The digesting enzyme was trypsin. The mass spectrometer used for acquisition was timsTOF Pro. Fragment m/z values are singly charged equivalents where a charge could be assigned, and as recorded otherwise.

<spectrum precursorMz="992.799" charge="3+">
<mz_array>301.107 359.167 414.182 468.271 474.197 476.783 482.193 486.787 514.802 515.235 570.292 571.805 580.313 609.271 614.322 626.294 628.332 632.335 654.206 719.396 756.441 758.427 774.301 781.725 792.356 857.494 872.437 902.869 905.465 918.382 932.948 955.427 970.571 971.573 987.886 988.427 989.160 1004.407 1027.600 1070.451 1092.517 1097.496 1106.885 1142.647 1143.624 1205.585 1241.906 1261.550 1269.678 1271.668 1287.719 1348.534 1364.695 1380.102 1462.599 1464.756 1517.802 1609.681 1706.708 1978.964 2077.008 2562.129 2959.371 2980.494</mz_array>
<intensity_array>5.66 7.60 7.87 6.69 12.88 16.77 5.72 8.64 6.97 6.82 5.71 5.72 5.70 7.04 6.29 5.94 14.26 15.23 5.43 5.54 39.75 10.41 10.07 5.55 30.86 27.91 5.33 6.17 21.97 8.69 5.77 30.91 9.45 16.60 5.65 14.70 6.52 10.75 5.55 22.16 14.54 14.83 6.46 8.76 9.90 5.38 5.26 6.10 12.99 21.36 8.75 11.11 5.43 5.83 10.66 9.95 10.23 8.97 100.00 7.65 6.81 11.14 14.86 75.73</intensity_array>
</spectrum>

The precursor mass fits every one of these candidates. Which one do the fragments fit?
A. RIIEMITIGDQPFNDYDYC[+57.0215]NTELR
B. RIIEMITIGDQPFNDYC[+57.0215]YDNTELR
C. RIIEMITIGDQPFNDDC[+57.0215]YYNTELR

A, namely RIIEMITIGDQPFNDYDYC[+57.0215]NTELR. b and y ions with a match: 14 for A, 12 for B and 11 for C.

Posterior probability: 0.99
What each peak is: 474.197 int. PFND; 476.783 b8-H2O²⁺; 571.805 b10²⁺; 614.322 y5-H2O; 632.335 y5; 756.441 b6; 792.356 y6; 857.494 b7; 872.437 b15²⁺; 955.427 y7; 970.571 b8; 1027.600 b9; 1070.451 y8; 1348.534 y10; 1462.599 y11; 1609.681 y12; 1706.708 y13